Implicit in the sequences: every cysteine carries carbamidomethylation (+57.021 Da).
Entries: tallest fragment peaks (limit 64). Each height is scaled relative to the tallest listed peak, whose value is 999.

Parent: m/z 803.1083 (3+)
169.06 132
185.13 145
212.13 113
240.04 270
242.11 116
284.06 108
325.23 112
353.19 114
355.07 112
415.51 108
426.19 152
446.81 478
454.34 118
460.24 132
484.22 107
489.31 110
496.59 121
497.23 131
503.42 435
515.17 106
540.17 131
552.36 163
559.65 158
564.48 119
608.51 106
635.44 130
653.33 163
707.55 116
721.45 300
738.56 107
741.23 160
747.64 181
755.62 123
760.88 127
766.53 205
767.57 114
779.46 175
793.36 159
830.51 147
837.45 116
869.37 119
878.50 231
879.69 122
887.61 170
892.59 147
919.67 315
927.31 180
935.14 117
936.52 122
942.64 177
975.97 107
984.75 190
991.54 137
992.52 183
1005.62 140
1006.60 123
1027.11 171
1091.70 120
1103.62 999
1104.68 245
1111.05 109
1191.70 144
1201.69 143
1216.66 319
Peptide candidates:
1. ADPAALMASLHLLPSPTPNLEIK[+8.0142] (99%)
Mods: a heavy SILAC label on K23 | Chemical formula: C102[13C]6H179N25[15N]2O32S | Error: -1.7 ppm | Bonds covered: 12 of 22 | Protein match: Retinal dehydrogenase 2 (ALDH1A2, O94788) | Taxon: Homo sapiens | Neutral mass: 2406.303 Da
Ion assignments: 169.06 is b(2)-H2O | 284.06 is b(3) | 355.07 is b(4) | 426.19 is b(5) | 460.24 is y(8)++ | 552.36 is y(10)++ | 653.33 is b(13)++ or b(7)-NH3 | 721.45 is y(6) | 741.23 is b(8) or y(21)+++ | 793.36 is b(16)++ | 892.59 is b(18)++ | 919.67 is y(8) | 935.14 is y(17)++ | 991.54 is y(18)++ | 1006.60 is y(9) | 1027.11 is y(19)++ | 1103.62 is y(10) | 1104.68 is y(10) 13C | 1111.05 is y(21)++ | 1191.70 is b(12) | 1216.66 is y(11)

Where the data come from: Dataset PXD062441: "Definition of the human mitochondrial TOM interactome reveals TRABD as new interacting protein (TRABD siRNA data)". Origin (species): Homo sapiens. Sample conditions: strain: HEK293 Flp-In T-REx; material: whole cell lysate; medium: SILAC DMEM high glucose with 10% dialyzed FBS; time: 72 h after siRNA transfection; silac mix: TRABD siRNA versus non-targeting siRNA. Digest: trypsin. Fragmentation was carried out by HCD, with Orbitrap Ascend as the instrument. Fragment m/z values are accurate only to about 0.5.